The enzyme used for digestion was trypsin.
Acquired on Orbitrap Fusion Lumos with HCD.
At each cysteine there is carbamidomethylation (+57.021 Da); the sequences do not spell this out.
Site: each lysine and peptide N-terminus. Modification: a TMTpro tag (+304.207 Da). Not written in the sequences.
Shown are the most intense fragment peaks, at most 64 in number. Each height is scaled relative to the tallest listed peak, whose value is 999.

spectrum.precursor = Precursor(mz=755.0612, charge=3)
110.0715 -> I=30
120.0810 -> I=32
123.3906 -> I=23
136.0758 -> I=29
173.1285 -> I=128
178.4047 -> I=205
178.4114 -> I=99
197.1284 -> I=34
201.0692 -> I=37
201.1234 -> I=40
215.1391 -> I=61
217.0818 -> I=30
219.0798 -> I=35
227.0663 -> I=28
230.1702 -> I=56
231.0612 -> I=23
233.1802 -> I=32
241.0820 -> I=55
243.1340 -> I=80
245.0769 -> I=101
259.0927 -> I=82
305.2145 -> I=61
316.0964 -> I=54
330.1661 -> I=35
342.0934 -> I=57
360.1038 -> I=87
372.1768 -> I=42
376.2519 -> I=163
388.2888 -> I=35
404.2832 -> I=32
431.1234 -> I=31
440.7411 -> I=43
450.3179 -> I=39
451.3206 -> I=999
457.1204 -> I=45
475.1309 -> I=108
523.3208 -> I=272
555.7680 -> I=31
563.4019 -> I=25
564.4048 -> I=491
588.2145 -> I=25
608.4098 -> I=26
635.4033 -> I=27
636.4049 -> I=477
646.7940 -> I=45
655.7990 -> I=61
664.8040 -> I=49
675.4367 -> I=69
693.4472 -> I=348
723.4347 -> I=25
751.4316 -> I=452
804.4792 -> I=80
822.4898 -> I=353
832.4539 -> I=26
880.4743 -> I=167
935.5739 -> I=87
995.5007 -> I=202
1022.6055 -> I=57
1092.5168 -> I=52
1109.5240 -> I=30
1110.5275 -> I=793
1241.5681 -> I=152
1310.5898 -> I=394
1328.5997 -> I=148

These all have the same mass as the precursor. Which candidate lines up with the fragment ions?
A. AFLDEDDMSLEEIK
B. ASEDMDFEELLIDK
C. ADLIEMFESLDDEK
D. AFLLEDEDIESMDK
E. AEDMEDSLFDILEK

Best fit: A
Number of matched b and y ions: 15 for A, 2 for B, 2 for C, 4 for D and 3 for E.

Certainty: 0.99
Peaks accounted for: 451.3206 -> y1+, 1110.5275 -> b7+, 564.4048 -> y2+, 636.4049 -> b3+, 751.4316 -> b4+, 1310.5898 -> b9-H2O+, 822.4898 -> y4+, 693.4472 -> y3+, 523.3208 -> b2+, 995.5007 -> b6+, 880.4743 -> b5+, 376.2519 -> b1+, 1241.5681 -> b8+, 1328.5997 -> b9+, 173.1285 -> internal SL-CO, 475.1309 -> internal DEDD, 245.0769 -> internal DE, 935.5739 -> y5+, 360.1038 -> internal DED, 259.0927 -> internal EE, 804.4792 -> y4-H2O+, 243.1340 -> internal LE, 675.4367 -> y3-H2O+, 305.2145 -> cleaved tag, 215.1391 -> internal LE-CO, 1022.6055 -> y6+, 342.0934 -> internal DED-H2O, 241.0820 -> internal EE-H2O, 1092.5168 -> b7-H2O+, 372.1768 -> internal LEE, 201.1234 -> internal SL, 201.0692 -> internal MS-H2O, 330.1661 -> internal SLE, 219.0798 -> internal MS, 120.0810 -> imm(F), 217.0818 -> internal DE-CO, 227.0663 -> internal DE-H2O, 608.4098 -> a3+, 723.4347 -> a4+, 231.0612 -> internal DD